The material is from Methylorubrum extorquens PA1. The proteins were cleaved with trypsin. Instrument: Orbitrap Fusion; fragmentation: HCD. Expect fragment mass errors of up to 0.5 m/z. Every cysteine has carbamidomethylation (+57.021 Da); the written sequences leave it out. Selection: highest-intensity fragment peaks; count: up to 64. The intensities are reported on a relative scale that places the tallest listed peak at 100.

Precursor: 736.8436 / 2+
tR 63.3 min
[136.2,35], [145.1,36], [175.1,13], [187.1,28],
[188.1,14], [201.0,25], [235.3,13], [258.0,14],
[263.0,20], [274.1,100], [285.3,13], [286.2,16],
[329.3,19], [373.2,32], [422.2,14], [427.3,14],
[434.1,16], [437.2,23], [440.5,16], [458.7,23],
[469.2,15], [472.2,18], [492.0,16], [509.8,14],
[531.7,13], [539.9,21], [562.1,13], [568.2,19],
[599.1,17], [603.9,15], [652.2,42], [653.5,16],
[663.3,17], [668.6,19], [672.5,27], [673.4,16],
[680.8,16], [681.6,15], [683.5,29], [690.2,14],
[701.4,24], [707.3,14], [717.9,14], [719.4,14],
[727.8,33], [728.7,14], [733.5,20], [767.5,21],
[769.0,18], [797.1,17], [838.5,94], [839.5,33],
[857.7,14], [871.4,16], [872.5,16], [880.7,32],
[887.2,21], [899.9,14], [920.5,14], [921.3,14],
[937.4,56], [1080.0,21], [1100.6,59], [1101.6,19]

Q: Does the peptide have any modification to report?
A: Modifications to report: none.

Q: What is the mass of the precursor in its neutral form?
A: The value is 1471.673 Da, the product of (m/z − 1.00728) and 2.

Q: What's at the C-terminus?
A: Arginine, i.e. R.

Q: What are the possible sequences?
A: SGEVYVADWYGAR 99%

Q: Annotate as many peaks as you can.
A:
b3+: 274.1
y7+: 838.5
y9+: 1100.6
y8+: 937.4
y5+: 652.2
b2+: 145.1
imm. Y: 136.2
prec-H2O++: 727.8
y7+ isotope: 839.5
b4+: 373.2
y9+ isotope: 1101.6
y3-NH3+: 286.2
y1+: 175.1

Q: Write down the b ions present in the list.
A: b2, b3 and b4.

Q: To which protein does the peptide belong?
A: MxaE-like protein (mxaE, Q8GEL3), residues 157 to 169; it is shared, with other genes numbering 2.

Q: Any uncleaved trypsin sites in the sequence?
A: None present.